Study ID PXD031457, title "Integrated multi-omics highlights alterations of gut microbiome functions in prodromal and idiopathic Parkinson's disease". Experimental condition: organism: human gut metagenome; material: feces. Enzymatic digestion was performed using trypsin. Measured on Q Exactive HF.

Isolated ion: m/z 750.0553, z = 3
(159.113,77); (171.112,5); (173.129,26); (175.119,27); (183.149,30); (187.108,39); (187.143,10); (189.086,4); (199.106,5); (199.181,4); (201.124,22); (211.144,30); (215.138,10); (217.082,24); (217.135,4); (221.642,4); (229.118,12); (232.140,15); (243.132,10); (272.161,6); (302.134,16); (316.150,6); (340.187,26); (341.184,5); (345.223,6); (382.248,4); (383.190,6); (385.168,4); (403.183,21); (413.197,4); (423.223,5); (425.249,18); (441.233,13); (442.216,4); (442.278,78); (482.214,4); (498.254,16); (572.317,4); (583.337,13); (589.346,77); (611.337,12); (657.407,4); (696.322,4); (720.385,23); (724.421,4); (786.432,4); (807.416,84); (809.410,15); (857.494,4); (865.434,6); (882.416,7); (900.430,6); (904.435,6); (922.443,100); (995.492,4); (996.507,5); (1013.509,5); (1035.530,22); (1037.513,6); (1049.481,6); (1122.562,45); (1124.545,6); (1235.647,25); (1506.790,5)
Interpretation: SVDTPLETGILSIDSMFPIGR
Certainty: firm
Elemental formula: C99H162N24O33S
Calculated monoisotopic mass: 2247.1457 Da
Mass error: -0.7 ppm
Intensity explained: 89%
Backbone bonds with an ion: 16 of 20
Annotated peaks: a2 at 159.113, int GI at 171.112, int LS-CO at 173.129, y1 at 175.119, int PL-CO at 183.149, b2 at 187.108, int DT-CO at 189.086, int TP at 199.106, int LS at 201.124, int PL at 211.144, int LE-CO at 215.138, int DT at 217.082, y4^2+ at 221.642, int ID at 229.118, y2 at 232.140, int LE at 243.132, int TGI at 272.161, b3 at 302.134, int VDT at 316.150, int PLE at 340.187, y3 at 345.223, b4-H2O at 385.168, b4 at 403.183, y4-NH3 at 425.249, int TPLE at 441.233, y4 at 442.278, int PLETG at 498.254, y5-NH3 at 572.317, y5 at 589.346, int PLETGI at 611.337, y6 at 720.385, y7 at 807.416, y15-H2O^2+ at 809.410, b9-H2O at 882.416, b9 at 900.430, y8-H2O at 904.435, y8 at 922.443, b10 at 1013.509, y9 at 1035.530, y10 at 1122.562, y11 at 1235.647, y14 at 1506.790